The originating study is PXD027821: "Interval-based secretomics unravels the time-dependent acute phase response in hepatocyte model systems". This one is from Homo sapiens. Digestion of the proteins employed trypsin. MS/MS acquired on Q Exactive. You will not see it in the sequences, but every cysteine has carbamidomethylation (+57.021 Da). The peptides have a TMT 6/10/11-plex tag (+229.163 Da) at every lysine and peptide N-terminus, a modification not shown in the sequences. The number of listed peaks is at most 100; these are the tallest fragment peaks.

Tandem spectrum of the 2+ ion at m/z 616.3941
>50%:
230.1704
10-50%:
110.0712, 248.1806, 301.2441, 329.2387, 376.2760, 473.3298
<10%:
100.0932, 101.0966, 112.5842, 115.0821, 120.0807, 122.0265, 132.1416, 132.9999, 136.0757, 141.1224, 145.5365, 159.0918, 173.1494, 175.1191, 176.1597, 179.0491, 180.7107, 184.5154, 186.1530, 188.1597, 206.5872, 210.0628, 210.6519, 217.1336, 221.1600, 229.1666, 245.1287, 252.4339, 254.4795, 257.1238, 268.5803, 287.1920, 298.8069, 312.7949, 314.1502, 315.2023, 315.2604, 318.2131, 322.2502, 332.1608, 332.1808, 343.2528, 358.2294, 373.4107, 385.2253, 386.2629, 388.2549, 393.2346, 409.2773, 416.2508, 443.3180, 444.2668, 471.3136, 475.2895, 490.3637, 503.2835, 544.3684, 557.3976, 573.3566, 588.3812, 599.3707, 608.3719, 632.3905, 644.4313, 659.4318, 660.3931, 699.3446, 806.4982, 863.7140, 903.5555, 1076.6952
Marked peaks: {"y1 +K": 376.2760, "y2 +P": 473.3298, "y4 +SV": 659.4318, "y5 +F": 806.4982, "y6 +P": 903.5555, "b1 +V": 329.2387, "b3 +PF": 573.3566, "b4 +S": 660.3931, "a1": 301.2441, "internal PFS-H2O": 314.1502, "internal PFS": 332.1608, "immonium F": 120.0807, "tag ion": 230.1704}
ID: VPFSVPK
Reliability: 0.98
PTMs: only the fixed ones
Chemical formula: C54[13C]8H100N10[15N]2O13
Monoisotopic mass: 1230.7742 Da
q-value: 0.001
Species: Homo sapiens
Stretches of unproven order: none